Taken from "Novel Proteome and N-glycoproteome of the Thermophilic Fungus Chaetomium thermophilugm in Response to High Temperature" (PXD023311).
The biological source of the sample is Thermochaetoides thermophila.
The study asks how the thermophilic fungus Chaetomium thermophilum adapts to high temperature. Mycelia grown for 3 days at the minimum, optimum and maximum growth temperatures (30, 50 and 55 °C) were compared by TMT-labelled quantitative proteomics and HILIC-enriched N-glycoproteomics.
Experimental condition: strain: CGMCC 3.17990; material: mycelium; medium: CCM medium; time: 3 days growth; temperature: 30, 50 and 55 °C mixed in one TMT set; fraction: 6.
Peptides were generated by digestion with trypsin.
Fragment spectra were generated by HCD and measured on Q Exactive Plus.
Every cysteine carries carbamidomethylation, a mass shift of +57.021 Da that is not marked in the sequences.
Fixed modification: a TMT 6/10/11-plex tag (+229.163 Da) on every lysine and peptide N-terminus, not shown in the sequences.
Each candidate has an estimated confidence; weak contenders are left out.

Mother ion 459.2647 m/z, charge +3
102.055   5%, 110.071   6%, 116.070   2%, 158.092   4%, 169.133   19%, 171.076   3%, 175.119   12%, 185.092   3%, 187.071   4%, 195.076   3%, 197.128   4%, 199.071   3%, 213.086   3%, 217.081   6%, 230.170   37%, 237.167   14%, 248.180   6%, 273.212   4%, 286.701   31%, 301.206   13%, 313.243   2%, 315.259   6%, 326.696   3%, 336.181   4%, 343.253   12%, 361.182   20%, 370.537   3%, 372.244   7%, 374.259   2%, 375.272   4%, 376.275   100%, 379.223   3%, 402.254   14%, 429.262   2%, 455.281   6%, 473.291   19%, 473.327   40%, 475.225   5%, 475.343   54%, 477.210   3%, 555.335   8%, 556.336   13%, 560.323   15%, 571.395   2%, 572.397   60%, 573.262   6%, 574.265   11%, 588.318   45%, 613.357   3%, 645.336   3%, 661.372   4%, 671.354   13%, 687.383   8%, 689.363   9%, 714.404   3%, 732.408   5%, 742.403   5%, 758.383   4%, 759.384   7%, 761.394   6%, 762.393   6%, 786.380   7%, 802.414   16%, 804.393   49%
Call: ATGETDPVK, probability 0.99
Monoisotopic mass: 1374.7760 Da | Precursor mass error: -2.7 ppm | Backbone bonds with an ion: 7 of 8 | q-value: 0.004 | Protein match: hydroxyacylglutathione hydrolase (CTHT_0066070, G0SGE8)
Peaks accounted for:
Imm-E: 102.06
PV-CO internal: 169.13
DP-CO internal: 185.09
GE internal: 187.07
PV internal: 197.13
TD-H2O internal: 199.07
DP internal: 213.09
TD internal: 217.08
cleaved tag: 230.17
a1: 273.21
y3(2+): 286.70
b1: 301.21
a2: 374.26
y1: 376.28
b2: 402.25
y2: 475.34
a4: 560.32
y3: 572.40
b4: 588.32
a5: 661.37
b5-H2O: 671.35
b5: 689.36
b6-H2O: 786.38
b6: 804.39